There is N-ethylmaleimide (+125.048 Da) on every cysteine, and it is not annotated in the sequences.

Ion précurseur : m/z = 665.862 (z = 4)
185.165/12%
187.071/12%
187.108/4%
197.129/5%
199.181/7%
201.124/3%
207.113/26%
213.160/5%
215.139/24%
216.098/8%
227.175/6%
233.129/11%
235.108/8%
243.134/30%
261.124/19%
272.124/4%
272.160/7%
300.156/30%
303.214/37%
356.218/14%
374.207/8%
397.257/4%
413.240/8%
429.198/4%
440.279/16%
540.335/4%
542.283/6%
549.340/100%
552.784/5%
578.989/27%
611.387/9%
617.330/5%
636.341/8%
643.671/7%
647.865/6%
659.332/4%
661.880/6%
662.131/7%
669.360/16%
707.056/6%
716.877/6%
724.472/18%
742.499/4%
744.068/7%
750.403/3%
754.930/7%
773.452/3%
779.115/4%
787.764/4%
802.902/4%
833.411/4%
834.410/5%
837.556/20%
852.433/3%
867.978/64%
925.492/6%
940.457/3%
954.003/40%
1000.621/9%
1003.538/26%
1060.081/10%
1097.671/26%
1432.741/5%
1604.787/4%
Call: DAILEIVGDPETLHREVIEIDKR - secure, 99%
Mods: none
Calculated mass: 2659.4181 Da
Intensity explained: 54%
Bond coverage: 12 of 22
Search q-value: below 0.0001
Measured neutral mass: 2659.419 Da
Ion assignments: 867.978 (y14 2+) | 954.003 (y16 2+) | 303.214 (y2) | 243.134 (internal-LE) | 300.156 (b3) | 578.989 (y14 3+) | 1003.538 (y17 2+) | 215.139 (internal-TL) | 669.360 (y17 3+) | 356.218 (internal-ILE) | 187.071 (b2) | 185.165 (internal-IV-CO) | 1060.081 (y18 2+) | 413.240 (b4) | 636.341 (y16 3+) | 754.930 (y12 2+) | 272.160 (a3) | 199.181 (internal-IL-CO) | 542.283 (b5) | 925.492 (y15 2+) | 707.056 (y18 3+) | 647.865 (y10 2+) | 227.175 (internal-IL) | 213.160 (internal-IV) | 197.129 (internal-TL-H2O) | 617.330 (y15 3+) | 272.124 (internal-VGD) | 787.764 (y20 3+) | 773.452 (y6)
Looks chimeric with: SFPYILTLHLK (2+), giving 235.108 (b2) | 397.257 (y3) | 611.387 (y5) | 724.472 (y6) | 837.556 (y7) | 1000.621 (y8) | 1097.671 (y9)

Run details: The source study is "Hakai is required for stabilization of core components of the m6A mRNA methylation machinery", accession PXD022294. Species: Drosophila melanogaster. The sample: strain: S2R+; material: cells; genotype: control knockdown (lacZ dsRNA). Proteolysis: trypsin. Precursors were fragmented using HCD; instrument: Q Exactive Plus.